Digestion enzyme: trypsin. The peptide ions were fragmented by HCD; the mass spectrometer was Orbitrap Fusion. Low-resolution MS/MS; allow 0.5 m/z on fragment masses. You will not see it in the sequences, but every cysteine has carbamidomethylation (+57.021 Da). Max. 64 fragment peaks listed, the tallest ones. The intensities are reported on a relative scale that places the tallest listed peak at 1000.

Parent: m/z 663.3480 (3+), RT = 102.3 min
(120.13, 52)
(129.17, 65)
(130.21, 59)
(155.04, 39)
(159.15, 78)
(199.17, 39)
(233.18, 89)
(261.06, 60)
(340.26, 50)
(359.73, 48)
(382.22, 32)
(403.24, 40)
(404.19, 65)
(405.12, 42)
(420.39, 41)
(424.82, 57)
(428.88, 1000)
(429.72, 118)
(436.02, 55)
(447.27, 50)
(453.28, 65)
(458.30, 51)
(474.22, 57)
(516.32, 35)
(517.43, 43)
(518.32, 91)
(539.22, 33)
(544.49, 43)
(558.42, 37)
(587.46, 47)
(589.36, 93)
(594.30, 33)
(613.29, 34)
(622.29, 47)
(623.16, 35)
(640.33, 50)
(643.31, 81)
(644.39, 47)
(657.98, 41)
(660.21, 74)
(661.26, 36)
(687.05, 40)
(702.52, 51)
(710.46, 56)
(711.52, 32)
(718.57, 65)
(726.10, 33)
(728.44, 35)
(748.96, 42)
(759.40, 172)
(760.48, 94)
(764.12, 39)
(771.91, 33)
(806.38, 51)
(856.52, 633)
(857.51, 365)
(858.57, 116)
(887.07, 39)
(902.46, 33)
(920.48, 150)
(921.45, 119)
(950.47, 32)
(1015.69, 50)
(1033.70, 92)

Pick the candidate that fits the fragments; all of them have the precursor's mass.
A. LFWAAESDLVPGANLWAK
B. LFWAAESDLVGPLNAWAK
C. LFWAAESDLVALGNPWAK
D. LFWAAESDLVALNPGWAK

LFWAAESDLVPGANLWAK, option A.

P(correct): 0.99
Ion assignments:
404.19: y3
702.52: y6
759.40: y7
856.52: y8
428.88: y8++
261.06: b2
447.27: b3
518.32: b4
589.36: b5
718.57: b6
920.48: b8
1033.70: b9
129.17: y1-H2O
902.46: b8-H2O
233.18: a2
120.13: imm(F)
159.15: imm(W)
760.48: y7 iso1
857.51: y8 iso1